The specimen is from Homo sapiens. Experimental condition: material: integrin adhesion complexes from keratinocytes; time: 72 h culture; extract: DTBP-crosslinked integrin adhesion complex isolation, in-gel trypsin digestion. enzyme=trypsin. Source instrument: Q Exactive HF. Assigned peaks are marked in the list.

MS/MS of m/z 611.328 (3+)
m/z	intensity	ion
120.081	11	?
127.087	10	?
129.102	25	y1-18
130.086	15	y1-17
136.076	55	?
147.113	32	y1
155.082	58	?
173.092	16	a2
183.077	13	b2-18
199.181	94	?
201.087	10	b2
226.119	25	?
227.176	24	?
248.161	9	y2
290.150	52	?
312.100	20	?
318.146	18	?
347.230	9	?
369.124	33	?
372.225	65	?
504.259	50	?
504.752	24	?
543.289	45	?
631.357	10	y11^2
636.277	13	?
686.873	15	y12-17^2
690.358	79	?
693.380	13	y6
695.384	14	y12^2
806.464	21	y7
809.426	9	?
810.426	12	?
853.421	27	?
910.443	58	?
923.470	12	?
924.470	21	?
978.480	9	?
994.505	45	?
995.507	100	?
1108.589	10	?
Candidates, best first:
1) EAELQVDQILTKSETK | strong
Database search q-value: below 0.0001
Source protein: Laminin subunit alpha-3 (LAMA3, Q16787)
Location: 2468-2483
Species: Homo sapiens
Measured neutral mass: 1830.962 Da
Order not shown by the fragments: E1-A2, E3-L4, V6-I9, T11-E14